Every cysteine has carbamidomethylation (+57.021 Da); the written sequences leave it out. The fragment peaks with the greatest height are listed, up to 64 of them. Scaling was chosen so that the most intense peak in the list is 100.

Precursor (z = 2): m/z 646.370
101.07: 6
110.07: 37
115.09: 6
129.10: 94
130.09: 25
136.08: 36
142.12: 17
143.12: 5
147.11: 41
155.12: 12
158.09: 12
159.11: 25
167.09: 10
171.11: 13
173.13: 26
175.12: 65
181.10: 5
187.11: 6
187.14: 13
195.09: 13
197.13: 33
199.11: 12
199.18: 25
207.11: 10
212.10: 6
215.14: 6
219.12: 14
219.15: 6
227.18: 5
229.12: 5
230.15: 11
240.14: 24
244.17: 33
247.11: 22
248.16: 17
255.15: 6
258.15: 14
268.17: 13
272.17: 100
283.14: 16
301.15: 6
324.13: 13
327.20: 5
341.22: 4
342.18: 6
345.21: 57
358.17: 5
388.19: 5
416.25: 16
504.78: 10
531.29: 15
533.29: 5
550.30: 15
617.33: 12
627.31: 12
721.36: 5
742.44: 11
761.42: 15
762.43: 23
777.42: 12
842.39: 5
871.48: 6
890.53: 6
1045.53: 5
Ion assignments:
147.11 y1 +K
248.16 y2 +T
345.21 y3 +P
416.25 y4 +A
742.44 y7 +VQV
871.48 y8 +E
504.78 y9++ +H
533.29 y10++ +G
227.18 b2 +LL
550.30 b5 +GHE
777.42 b7 +VQ
129.10 y1-H2O
130.09 y1-NH3
230.15 y2-H2O
327.20 y3-H2O
199.18 a2
268.17 internal VAP
324.13 internal GHE
101.07 Q immonium
110.07 H immonium
Candidate peptides:
- LLGHEVQVAPTK	0.99
Modifications: none; Share of listed intensity explained: 38%; Bonds covered: 9 of 11; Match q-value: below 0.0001; Source protein: Regulator of nonsense transcripts 1 homolog (2E4.130, Q9HEH1); Organism: Neurospora crassa; Observed mass: 1290.725 Da; Order not shown by the fragments: V6-Q7

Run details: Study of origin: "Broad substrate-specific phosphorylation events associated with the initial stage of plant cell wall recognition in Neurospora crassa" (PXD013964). This one is from Neurospora crassa. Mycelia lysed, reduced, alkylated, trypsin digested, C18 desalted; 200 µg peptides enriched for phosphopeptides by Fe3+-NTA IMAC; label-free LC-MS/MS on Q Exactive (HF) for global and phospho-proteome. The proteins underwent trypsin digestion.